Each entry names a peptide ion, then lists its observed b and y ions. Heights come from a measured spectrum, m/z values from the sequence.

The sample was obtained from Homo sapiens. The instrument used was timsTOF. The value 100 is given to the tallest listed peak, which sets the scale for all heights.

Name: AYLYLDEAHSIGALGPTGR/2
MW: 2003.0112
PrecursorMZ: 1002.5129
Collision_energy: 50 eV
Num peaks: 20
235.108 24 b2
348.192 62 b3
487.262 36 y5
511.255 42 b4
600.346 52 y6
624.339 44 b5
671.383 45 y7
728.405 67 y8
739.366 50 b6
841.489 100 y9
868.409 36 b7
928.521 55 y10
939.446 75 b8
1065.580 42 y11
1136.617 8 y12
1163.537 36 b10
1265.660 22 y13
1276.621 15 b11
1333.642 7 b12
1380.687 32 y14

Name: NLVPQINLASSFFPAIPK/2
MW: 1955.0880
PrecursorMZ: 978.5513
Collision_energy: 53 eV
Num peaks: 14
228.134 25 b2
244.166 100 y2
327.203 33 b3
357.250 83 y3
424.255 31 b4
428.287 90 y4
525.340 31 y5
552.314 22 b5
665.398 26 b6
779.441 31 b7
819.476 60 y7
892.525 44 b8
963.562 26 b9
1050.594 10 b10

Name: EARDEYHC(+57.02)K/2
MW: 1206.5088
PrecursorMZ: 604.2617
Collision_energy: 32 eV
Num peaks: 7
307.143 81 y2
444.202 55 y3
601.258 11 b5
607.266 55 y4
736.308 50 y5
764.321 100 b6
901.380 88 b7

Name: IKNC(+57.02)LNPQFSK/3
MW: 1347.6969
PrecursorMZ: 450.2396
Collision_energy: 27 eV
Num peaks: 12
303.666 63 y5^2+
356.229 65 b3
381.213 65 y3
497.245 48 y8^2+
509.272 78 y4
516.260 100 b4
606.325 88 y5
629.344 17 b5
720.367 20 y6
743.387 44 b6
833.452 47 y7
1107.525 17 y9